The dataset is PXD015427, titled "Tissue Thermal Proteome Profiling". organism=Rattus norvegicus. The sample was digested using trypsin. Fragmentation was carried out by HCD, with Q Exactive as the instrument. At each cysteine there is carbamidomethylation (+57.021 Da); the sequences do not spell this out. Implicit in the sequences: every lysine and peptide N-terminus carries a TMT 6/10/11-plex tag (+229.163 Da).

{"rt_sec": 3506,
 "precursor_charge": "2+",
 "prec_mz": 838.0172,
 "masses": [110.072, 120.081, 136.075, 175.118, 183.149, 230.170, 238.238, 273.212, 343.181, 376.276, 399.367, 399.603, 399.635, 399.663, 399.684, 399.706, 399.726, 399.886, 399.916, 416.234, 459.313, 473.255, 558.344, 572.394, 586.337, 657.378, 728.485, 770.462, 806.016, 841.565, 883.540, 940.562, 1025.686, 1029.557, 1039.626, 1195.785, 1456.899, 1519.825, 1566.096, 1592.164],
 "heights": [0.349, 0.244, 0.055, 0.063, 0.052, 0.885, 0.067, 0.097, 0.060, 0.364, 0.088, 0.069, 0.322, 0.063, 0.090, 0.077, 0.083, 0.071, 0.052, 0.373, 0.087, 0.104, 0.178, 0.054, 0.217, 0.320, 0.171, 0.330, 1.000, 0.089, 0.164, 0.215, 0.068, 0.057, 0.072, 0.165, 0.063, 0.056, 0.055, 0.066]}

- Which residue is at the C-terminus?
  Lysine, symbol K.

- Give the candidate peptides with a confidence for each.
  ADGLAIIGVLM[Oxidation]K - 0.99

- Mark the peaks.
  cleaved tag 230.170, a1+ 273.212, y1+ 376.276, b2+ 416.234, y2-CH4SO+ 459.313, b3+ 473.255, a4+ 558.344, y3-CH4SO+ 572.394, b4+ 586.337, b5+ 657.378, y5-CH4SO+ 728.485, b6+ 770.462, parent-CH4SO++ 806.016, y6-CH4SO+ 841.565, b7+ 883.540, b8+ 940.562, y8-CH4SO+ 1025.686, b9+ 1039.626

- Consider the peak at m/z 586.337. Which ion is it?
  The ion b4+ gives the peak at m/z 586.337; it corresponds to the first 4 residues (ADGL), charge 1+.

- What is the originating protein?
  Carbonic anhydrase 1 (Ca1, B0BNN3), residues 139 to 150.

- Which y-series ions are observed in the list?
  y1.